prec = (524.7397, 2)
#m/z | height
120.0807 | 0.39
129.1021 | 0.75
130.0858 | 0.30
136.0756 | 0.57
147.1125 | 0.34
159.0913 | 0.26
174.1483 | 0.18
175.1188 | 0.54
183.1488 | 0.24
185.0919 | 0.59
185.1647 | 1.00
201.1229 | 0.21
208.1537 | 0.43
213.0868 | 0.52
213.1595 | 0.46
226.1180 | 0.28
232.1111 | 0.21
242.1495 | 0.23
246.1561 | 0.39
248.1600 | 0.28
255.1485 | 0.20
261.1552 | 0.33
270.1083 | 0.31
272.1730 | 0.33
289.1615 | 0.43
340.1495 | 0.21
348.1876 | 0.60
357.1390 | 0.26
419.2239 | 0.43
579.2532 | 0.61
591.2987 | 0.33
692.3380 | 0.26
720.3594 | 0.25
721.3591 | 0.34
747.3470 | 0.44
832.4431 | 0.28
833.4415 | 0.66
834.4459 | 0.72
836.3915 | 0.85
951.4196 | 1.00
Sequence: PDGSLC[Carbamidomethyl]ASGGK
Confidence in the match: near certain
Molecular formula: C41H69N13O17S
Precursor mass error: -0.6 ppm
Explained intensity: 42%
Protein's organism: Homo sapiens
Neutral mass: 1047.465 Da
Stretches of unproven order: none
Peak labels: y_1 (147.1125) | y_3 (261.1552) | y_4 (348.1876) | y_5 (419.2239) | y_6 (579.2532) | y_7 (692.3380) | y_9 (836.3915) | y_10 (951.4196) | b_2 (213.0868) | b_3 (270.1083) | b_4 (357.1390) | y_1-H2O (129.1021) | y_1-NH3 (130.0858) | a_2 (185.0919)

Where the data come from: Biological source: Homo sapiens. The sample: clinical group: histologically normal; time: adult; material: pancreas; extract: basic reversed-phase peptide fractionation; method: basic reversed-phase fractionation, LTQ Orbitrap Elite; fraction: 12. The fragments were produced by HCD.